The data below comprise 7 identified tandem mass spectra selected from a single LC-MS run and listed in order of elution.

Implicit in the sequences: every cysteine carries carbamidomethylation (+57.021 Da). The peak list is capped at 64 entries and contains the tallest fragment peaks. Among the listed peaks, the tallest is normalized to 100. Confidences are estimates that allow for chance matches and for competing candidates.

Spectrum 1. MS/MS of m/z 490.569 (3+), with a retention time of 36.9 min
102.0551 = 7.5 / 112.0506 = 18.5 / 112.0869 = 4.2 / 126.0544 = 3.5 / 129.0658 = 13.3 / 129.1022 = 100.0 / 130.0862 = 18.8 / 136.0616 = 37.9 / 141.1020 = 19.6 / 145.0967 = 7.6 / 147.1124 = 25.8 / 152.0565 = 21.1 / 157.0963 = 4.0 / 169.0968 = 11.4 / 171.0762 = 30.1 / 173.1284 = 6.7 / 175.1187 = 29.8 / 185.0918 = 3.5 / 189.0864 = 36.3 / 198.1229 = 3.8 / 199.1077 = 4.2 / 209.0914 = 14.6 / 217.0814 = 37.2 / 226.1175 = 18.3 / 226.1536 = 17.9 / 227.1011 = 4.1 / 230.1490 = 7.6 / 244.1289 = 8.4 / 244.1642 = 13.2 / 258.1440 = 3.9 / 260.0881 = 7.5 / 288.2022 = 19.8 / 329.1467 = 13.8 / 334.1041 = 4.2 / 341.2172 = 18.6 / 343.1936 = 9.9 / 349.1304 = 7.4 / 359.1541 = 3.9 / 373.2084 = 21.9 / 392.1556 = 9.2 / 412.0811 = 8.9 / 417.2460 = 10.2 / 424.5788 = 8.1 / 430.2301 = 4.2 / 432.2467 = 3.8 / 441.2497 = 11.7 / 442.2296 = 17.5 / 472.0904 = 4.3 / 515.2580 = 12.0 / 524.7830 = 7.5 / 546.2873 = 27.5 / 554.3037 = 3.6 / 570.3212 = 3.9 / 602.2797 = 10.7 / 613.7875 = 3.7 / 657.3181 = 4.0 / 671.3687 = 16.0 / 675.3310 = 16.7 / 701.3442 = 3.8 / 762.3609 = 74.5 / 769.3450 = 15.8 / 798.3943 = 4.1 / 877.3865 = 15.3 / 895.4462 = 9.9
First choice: DKVSDGVTKS(+79.97)PEK
Assignment confidence: 0.98
Molecular formula: C58H101N16O26P | Stretches of unproven order: D1-K2, D5-G6, T8-S10, P11-E12
Fragment assignments: 102.06 (immonium E), 129.10 (y1-H2O), 130.09 (y1-NH3), 147.11 (y1), 226.12 (b2-H2O), 227.10 (b2-NH3), 244.13 (b2), 258.14 (y2-H2O), 260.09 (internal SDG), 343.19 (b3), 359.15 (internal VSDG), 373.21 (y3), 430.23 (b4), 442.23 (y4-H3PO4), 515.26 (y10-H3PO4 2+), 570.32 (y5-H3PO4), 602.28 (b6), 613.79 (y11 2+), 671.37 (y6-H3PO4), 701.34 (b7), 769.35 (y6)

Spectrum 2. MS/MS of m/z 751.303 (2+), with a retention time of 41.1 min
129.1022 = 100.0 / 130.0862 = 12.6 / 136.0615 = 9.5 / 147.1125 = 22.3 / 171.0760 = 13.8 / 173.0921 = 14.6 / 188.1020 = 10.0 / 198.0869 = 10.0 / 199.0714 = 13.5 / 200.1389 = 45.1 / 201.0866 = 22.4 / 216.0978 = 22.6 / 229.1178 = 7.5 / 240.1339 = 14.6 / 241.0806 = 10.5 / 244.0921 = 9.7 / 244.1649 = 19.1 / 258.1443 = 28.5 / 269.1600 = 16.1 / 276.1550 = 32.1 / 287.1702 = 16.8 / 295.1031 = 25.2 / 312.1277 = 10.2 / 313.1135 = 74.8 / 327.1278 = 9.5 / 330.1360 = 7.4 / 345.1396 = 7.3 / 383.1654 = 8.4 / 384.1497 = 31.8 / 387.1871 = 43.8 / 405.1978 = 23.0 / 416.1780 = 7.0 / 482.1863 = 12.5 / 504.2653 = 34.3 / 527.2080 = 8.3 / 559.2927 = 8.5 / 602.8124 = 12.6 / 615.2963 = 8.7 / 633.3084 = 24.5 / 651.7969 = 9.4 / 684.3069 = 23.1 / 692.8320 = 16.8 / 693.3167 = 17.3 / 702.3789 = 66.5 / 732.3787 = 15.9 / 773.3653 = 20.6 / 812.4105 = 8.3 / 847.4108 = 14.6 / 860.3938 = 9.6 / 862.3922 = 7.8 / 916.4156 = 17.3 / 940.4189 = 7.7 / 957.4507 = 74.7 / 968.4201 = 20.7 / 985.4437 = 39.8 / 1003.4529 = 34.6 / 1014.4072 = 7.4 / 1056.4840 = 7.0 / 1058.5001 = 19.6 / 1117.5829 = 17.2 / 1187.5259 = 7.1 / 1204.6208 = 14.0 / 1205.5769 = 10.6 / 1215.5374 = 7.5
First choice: QSNASS(+79.97)DVEVEEK
Assignment confidence: 0.90
Could also be: QSNAS(+79.97)SDVEVEEK, probability 0.05
Molecular formula: C56H93N16O30P | Stretches of unproven order: Q1-S2, N3-S5
Fragment assignments, taking the likeliest candidate: 129.10 (y1-H2O), 130.09 (y1-NH3), 147.11 (y1), 188.10 (a2), 198.09 (b2-H2O), 199.07 (b2-NH3), 216.10 (b2), 258.14 (y2-H2O), 276.16 (y2), 312.13 (b3-H2O), 313.11 (b3-NH3), 383.17 (b4-H2O), 384.15 (b4-NH3), 387.19 (y3-H2O), 405.20 (y3), 504.27 (y4), 615.30 (y5-H2O), 633.31 (y5), 732.38 (y6), 847.41 (y7), 1003.45 (y9-H3PO4), 1014.41 (y8)

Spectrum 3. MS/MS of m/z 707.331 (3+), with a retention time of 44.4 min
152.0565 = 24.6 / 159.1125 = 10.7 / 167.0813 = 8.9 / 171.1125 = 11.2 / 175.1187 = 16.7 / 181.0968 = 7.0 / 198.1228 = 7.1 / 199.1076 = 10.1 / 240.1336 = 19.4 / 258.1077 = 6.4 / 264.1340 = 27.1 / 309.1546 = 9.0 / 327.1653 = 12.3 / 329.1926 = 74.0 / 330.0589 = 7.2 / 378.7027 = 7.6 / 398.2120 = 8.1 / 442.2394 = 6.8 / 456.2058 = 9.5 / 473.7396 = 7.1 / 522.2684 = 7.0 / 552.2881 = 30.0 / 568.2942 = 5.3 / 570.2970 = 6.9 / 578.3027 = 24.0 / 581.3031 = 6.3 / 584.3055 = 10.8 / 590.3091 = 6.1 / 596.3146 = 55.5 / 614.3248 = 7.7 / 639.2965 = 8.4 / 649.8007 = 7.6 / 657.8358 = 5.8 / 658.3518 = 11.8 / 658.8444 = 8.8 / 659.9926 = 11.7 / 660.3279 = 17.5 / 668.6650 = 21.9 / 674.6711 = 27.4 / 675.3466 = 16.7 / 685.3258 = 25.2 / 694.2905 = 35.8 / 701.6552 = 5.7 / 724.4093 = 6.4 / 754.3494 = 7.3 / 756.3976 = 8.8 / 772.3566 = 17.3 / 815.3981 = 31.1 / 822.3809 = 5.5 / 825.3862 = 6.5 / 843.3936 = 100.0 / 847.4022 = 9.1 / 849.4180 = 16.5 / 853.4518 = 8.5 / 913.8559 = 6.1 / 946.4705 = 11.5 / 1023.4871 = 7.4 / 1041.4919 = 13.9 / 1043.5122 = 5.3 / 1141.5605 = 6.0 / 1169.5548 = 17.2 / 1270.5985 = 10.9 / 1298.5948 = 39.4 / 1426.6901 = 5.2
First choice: RVGEQDSAPTQEKPTS(+79.97)PGR
Assignment confidence: 0.98
Molecular formula: C83H139N28O35P | Stretches of unproven order: R1-E4, P9-T10, P14-S16, P17-G18
Fragment assignments: 171.11 (internal PT-CO), 175.12 (y1), 181.10 (internal PT-H2O), 199.11 (internal PT), 258.11 (internal EQ), 309.15 (internal PTQ-H2O), 327.17 (internal PTQ), 329.19 (y3), 398.21 (y4-H3PO4), 442.24 (b4), 456.21 (internal PTQE), 552.29 (b5-H2O), 570.30 (b5), 584.31 (internal PTQEK), 590.31 (y11-H3PO4 2+), 596.31 (y6-H3PO4), 639.30 (y11 2+), 649.80 (b12 2+), 674.67 (precursor-H3PO4 3+), 685.33 (b6), 694.29 (y6), 701.66 (precursor-NH3 3+), 724.41 (y7-H3PO4), 754.35 (b7-H2O), 772.36 (b7), 815.40 (a8), 822.38 (y7), 825.39 (b8-H2O), 843.39 (b8), 847.40 (b16-H3PO4 2+), 853.45 (y8-H3PO4), 1023.49 (b10-H2O), 1041.49 (b10), 1141.56 (a11), 1169.55 (b11), 1270.60 (a12), 1298.59 (b12), 1426.69 (b13)

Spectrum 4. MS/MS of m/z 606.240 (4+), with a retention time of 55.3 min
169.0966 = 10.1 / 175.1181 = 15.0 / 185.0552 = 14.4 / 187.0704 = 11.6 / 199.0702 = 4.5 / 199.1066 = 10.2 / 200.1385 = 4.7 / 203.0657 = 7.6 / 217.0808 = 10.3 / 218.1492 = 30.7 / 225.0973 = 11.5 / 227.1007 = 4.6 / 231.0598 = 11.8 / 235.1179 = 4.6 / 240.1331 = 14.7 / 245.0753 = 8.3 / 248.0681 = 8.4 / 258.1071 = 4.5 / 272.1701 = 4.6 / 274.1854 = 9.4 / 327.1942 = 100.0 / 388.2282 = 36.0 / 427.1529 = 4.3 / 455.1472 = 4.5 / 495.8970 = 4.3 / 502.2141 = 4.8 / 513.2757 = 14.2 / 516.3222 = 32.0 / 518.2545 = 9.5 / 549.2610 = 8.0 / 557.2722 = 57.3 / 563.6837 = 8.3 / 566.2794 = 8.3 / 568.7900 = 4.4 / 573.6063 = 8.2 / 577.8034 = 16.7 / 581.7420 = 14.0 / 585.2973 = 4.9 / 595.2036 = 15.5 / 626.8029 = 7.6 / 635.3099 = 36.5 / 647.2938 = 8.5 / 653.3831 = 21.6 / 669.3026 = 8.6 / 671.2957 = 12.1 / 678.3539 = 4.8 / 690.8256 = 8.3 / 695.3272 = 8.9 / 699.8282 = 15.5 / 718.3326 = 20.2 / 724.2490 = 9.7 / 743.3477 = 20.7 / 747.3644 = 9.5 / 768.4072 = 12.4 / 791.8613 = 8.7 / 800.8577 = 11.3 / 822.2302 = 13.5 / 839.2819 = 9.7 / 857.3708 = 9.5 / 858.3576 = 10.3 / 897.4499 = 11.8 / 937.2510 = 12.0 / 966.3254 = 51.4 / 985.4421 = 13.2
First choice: DDSHS(+79.97)AEDSEDEKEDHKNVR
Assignment confidence: 0.85
Could also be: DDS(+79.97)HSAEDSEDEKEDHKNVR, probability 0.15
Molecular formula: C91H141N30O46P | Stretches of unproven order: S3-H4, S5-E7, D11-E12
Fragment assignments, taking the likeliest candidate: 175.12 (y1), 199.07 (internal SE-H2O), 203.07 (a2), 217.08 (internal SE), 225.10 (internal SH), 231.06 (b2), 245.08 (internal ED), 274.19 (y2), 327.19 (y5 2+), 388.23 (y3), 427.15 (a4), 455.15 (b4), 495.90 (y12 3+), 502.21 (internal EDEK), 513.28 (y8 2+), 516.32 (y4), 568.79 (y9-H2O 2+), 581.74 (precursor-H3PO4 4+), 595.20 (b6-H3PO4), 635.31 (y10 2+), 653.38 (y5), 690.83 (y11-H2O 2+), 699.83 (y11 2+), 724.25 (b7-H3PO4), 743.35 (y12 2+), 768.41 (y6), 791.86 (y13-H2O 2+), 800.86 (y13 2+), 822.23 (b7), 839.28 (b8-H3PO4), 897.45 (y7), 937.25 (b8)

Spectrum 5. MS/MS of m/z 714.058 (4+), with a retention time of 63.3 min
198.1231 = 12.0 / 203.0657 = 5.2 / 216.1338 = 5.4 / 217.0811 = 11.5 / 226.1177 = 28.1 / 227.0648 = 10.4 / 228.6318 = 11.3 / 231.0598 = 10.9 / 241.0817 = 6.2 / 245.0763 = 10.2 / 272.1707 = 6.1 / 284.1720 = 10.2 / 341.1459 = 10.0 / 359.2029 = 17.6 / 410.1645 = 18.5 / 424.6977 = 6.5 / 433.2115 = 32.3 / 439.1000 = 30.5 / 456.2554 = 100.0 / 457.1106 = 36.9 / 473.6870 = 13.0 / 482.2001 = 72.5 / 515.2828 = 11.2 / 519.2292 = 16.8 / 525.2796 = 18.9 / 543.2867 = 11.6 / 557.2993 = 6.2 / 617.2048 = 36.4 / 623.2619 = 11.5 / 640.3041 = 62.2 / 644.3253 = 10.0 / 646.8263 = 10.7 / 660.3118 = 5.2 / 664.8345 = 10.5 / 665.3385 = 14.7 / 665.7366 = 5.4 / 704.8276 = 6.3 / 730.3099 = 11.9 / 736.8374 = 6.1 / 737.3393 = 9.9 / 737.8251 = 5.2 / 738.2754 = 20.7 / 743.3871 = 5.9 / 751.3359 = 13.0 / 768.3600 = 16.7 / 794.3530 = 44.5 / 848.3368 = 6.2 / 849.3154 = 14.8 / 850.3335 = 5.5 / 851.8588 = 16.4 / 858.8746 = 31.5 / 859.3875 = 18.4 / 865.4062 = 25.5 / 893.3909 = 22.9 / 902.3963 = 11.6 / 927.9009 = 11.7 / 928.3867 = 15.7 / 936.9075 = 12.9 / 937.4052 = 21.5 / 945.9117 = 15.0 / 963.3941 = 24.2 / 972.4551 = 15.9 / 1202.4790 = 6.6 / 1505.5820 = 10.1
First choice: LGSKEEVDEDRDVDESSPQDS(+79.97)PPSR
Assignment confidence: 0.99
Molecular formula: C111H178N33O53P | Stretches of unproven order: L1-E5, D8-V13, P18-Q19, P23-R25
Fragment assignments: 198.12 (internal PQ-CO), 216.13 (internal SK), 217.08 (internal ES), 226.12 (internal PQ), 227.06 (internal DE-H2O), 228.63 (y4 2+), 245.08 (internal DE), 341.15 (internal PQD), 359.20 (y3), 433.21 (y8-H3PO4 2+), 456.26 (y4), 473.69 (y8-NH3 2+), 482.20 (y8 2+), 515.28 (b5), 525.28 (y5-H3PO4), 623.26 (y5), 640.30 (y6-H3PO4), 644.33 (b6), 736.84 (b13 2+), 737.34 (b13 2+ isotope), 738.28 (y6), 743.39 (b7), 768.36 (y7-H3PO4), 794.35 (b14 2+), 848.34 (y7-H2O), 849.32 (y7-NH3), 858.87 (b15 2+), 865.41 (y8-H3PO4), 893.39 (b16-H2O 2+), 902.40 (b16 2+), 936.91 (b17-H2O 2+), 937.41 (b17-NH3 2+), 945.91 (b17 2+), 963.39 (y8)

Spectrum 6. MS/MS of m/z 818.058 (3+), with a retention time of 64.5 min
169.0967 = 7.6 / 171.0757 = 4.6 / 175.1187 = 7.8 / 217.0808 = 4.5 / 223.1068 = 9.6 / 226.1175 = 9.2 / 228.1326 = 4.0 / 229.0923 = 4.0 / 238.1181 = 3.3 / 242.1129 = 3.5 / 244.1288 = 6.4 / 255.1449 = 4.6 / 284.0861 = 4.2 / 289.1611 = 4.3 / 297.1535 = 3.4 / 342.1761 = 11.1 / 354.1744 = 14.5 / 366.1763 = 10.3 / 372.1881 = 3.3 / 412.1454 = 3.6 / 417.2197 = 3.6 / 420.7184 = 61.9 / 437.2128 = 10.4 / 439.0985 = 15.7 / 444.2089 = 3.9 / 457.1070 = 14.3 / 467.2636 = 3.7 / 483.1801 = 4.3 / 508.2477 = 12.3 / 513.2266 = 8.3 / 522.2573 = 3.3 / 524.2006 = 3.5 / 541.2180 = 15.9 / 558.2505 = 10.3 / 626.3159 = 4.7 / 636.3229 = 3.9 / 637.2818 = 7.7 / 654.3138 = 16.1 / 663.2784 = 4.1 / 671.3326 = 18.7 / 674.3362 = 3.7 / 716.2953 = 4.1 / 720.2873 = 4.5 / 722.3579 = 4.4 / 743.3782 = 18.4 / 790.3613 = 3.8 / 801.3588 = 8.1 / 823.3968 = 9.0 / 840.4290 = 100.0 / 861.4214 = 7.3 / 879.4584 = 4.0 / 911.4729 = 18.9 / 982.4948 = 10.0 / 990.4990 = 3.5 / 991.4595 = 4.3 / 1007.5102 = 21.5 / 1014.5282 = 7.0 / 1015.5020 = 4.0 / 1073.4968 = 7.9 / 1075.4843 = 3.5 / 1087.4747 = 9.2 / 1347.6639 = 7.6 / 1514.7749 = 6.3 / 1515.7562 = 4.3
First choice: LPSPTSAPQQPAS(+79.97)QAAPPTQGQGR
Assignment confidence: 0.85
Molecular formula: C100H163N32O38P | Stretches of unproven order: L1-Q9, P11-Q14, P18-Q20, G21-G23
Fragment assignments: 169.10 (internal AP), 175.12 (y1), 226.12 (internal PQ), 297.15 (internal APQ), 354.17 (internal PQQ), 372.19 (y7 2+), 417.22 (y4), 420.72 (y8 2+), 674.34 (y14-H3PO4 2+), 743.38 (y7), 823.40 (y8-NH3), 840.43 (y8), 879.46 (b9), 911.47 (y9), 982.49 (y10), 990.50 (b10-NH3), 1007.51 (b10), 1347.66 (y14-H3PO4), 1514.77 (b16-H3PO4)

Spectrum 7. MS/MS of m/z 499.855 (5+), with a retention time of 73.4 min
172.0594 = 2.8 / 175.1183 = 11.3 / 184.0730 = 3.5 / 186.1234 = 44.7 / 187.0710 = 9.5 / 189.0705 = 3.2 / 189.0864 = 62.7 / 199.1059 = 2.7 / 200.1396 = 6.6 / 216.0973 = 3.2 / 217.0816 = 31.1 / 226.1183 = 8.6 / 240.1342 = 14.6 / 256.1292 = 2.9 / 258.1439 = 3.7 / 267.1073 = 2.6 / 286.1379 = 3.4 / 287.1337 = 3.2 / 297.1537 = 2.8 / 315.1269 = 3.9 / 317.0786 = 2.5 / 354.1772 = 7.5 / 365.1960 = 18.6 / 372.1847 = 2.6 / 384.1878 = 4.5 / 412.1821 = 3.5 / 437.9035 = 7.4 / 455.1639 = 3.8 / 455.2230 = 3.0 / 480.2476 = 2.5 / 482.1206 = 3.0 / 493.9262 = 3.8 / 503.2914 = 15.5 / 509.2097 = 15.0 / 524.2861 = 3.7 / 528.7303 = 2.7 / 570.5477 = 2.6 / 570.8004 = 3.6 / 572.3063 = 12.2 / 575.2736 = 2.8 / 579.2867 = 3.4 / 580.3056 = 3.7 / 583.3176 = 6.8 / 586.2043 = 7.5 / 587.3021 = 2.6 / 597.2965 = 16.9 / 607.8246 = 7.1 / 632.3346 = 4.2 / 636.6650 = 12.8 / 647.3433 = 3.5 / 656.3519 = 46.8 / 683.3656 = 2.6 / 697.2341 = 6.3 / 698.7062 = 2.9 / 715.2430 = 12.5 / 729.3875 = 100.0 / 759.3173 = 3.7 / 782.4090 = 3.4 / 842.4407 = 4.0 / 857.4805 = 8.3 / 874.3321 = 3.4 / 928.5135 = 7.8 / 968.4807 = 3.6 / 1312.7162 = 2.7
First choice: SEGEGKPQGEGKPASQAKPESQLR
Assignment confidence: 0.99
Molecular formula: C103H171N33O39 | Stretches of unproven order: S1-E2, G3-K6, P7-G11, S15-Q16, S21-L23
Fragment assignments: 175.12 (y1), 186.12 (internal GK), 187.07 (internal EG), 189.09 (a2), 200.14 (internal AK), 216.10 (internal SQ), 217.08 (b2), 226.12 (internal PQ), 256.13 (internal PAS), 287.13 (internal ASQ), 315.13 (internal QGE), 365.20 (y6 2+), 372.18 (internal GEGK), 384.19 (internal PASQ), 412.18 (internal PQGE), 437.90 (y12 3+), 455.22 (internal PASQA), 503.29 (y4), 528.73 (b11 2+), 572.31 (y10 2+), 583.32 (internal PASQAK), 597.30 (internal PQGEGK), 607.82 (y11 2+), 632.33 (y5), 636.67 (y18 3+), 647.34 (y12-H2O 2+), 656.35 (y12 2+), 729.39 (y6), 857.48 (y7), 928.51 (y8)

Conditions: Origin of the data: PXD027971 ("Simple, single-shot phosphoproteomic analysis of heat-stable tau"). Organisms in this study: Macaca mulatta and Rattus norvegicus. Heat-stable (boiled, high salt, beta-mercaptoethanol) brain lysate; DTT or TCEP reduction, iodoacetamide alkylation, trypsin digestion, C18 desalting; total or TiO2-enriched phosphopeptides; nanoAcquity C18 140 min gradient, Q Exactive Plus, top-20 DDA HCD. The sample: material: dorsolateral prefrontal cortex; time: 19.5 years of age; age group: aged, low tau phosphorylation; extract: heat-stable fraction, TiO2 phosphopeptide enrichment. Enzymatic digestion was performed using trypsin.